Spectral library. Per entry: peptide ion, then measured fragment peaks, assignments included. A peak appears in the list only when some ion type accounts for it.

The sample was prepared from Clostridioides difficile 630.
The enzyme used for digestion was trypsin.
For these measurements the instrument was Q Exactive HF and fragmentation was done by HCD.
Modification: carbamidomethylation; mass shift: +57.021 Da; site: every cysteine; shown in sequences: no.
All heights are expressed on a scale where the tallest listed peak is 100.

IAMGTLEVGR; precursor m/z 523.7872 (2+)
104.053:19.7 "imm(M)"
157.134:53.3 "a2"
158.092:2.4 "y1-NH3"
175.090:6.4 "int(AM-CO)"
175.119:8.1 "y1"
185.129:44.9 "b2"
187.144:3.5 "int(TL-CO)"
189.070:4.3 "int(MG)"
203.084:2.4 "int(AM)"
215.114:2.3 "y2-NH3"
215.139:2.8 "int(TL)"
232.141:7.3 "y2"
243.132:1.2 "int(LE)"
260.106:1.1 "int(AMG)"
272.106:3.9 "int(MGT-H2O)"
290.117:5.9 "int(MGT)"
314.182:2.6 "y3-NH3"
328.690:3.3 "y6-H2O++"
331.209:20.6 "y3"
357.200:6.0 "y7-H2O++"
401.206:2.3 "int(GTLE)"
422.720:4.3 "y8-H2O++"
442.241:1.2 "y4-H2O"
456.229:1.3 "b5-H2O"
460.252:22.7 "y4"
573.336:24.6 "y5"
674.383:20.4 "y6"
713.396:12.4 "y7-H2O"
731.405:88.1 "y7"
844.435:10.4 "y8-H2O"
862.446:100.0 "y8"
915.475:4.2 "y9-H2O"
916.465:1.1 "y9-NH3"
933.482:54.5 "y9"
Confidence: 99%

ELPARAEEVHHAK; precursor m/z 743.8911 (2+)
110.072:96.4 "imm(H)"
129.102:6.0 "y1-H2O"
130.086:2.1 "y1-NH3"
147.112:1.4 "y1"
181.108:5.4 "int(HA-CO)"
200.139:1.7 "y2-H2O"
209.103:30.1 "int(HA)"
215.139:11.2 "a2"
218.150:12.4 "y2"
275.124:7.7 "int(HH)"
337.199:5.0 "y3-H2O"
355.209:41.7 "y3"
492.268:10.1 "y4"
557.784:2.3 "b10-H2O++"
566.791:16.9 "b10++"
591.338:5.6 "y5"
614.313:5.4 "y11-NH3++"
622.830:16.7 "y11++"
626.313:2.9 "b11-H2O++"
635.320:28.5 "b11++"
661.833:5.7 "b12-H2O++"
670.840:33.4 "b12++"
679.369:13.3 "y12++"
720.383:2.3 "y6"
734.886:28.8 "precursor-H2O++"
767.402:5.4 "b7"
868.446:2.0 "a8"
896.445:21.4 "b8"
920.461:1.8 "y8"
967.522:6.1 "a9"
995.517:28.6 "b9"
1114.559:11.6 "b10-H2O"
1132.576:100.0 "b10"
1227.616:1.9 "y11-NH3"
1244.645:2.9 "y11"
1269.633:7.9 "b11"
Confidence: 99%

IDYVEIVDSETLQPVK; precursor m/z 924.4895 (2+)
101.071:4.6 "imm(Q)"
129.103:16.2 "y1-H2O"
130.086:4.7 "y1-NH3"
136.076:100.0 "imm(Y)"
147.113:15.2 "y1"
169.134:5.7 "int(PV-CO)"
197.128:8.2 "int(PV)"
201.124:8.4 "a2"
215.139:3.9 "int(TL)"
229.119:38.9 "b2"
235.144:19.2 "int(YV-CO)"
251.103:5.0 "int(DY-CO)"
263.139:13.7 "int(YV)"
279.097:5.5 "int(DY)"
342.202:4.9 "int(VEI)"
343.235:60.8 "y3"
378.164:14.2 "int(DYV)"
392.182:75.8 "b3"
453.285:6.1 "y4-H2O"
454.266:23.7 "y4-NH3"
463.253:5.2 "a4"
471.297:4.2 "y4"
491.249:7.7 "b4"
507.205:29.2 "int(DYVE)"
584.375:5.4 "y5"
620.292:30.8 "b5"
685.424:4.9 "y6"
733.378:4.6 "b6"
901.497:20.0 "y8"
1016.525:50.4 "y9"
1097.587:4.6 "y10-H2O"
1098.560:5.6 "y10-NH3"
1115.597:57.4 "y10"
1228.693:32.4 "y11"
1357.724:40.0 "y12"
Confidence: 99%

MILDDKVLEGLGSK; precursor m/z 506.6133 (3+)
104.053:20.9 "imm(M)"
129.103:45.2 "y1-H2O"
130.087:7.2 "y1-NH3"
147.113:7.5 "y1"
217.137:100.0 "a2"
234.145:3.8 "y2"
245.132:17.6 "b2"
291.167:14.4 "y3"
461.274:19.5 "y5"
523.300:4.4 "y10++"
580.811:5.2 "y11++"
590.316:14.7 "y6"
637.352:18.6 "y12++"
703.397:37.8 "y7"
802.476:31.0 "y8"
1160.608:5.9 "y11"
Confidence: 99%

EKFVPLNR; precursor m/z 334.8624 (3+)
102.056:4.5 "a1"
112.087:5.2 "imm(R-NH3)"
120.081:63.8 "imm(F)"
158.093:7.6 "y1-NH3"
175.119:40.2 "y1"
183.149:23.3 "int(PL-CO)"
211.144:8.4 "int(PL)"
228.135:3.7 "int(LN)"
240.135:34.9 "b2-H2O"
250.153:45.1 "y4++"
258.143:20.1 "b2"
272.135:32.1 "y2-NH3"
289.162:71.1 "y2"
325.189:4.4 "int(PLN)"
375.240:6.0 "int(KFV)"
385.219:8.1 "y3-NH3"
387.203:36.1 "b3-H2O"
402.246:100.0 "y3"
405.213:24.5 "b3"
482.272:11.9 "y4-NH3"
486.271:19.2 "b4-H2O"
499.299:94.8 "y4"
504.281:18.7 "b4"
Confidence: 99%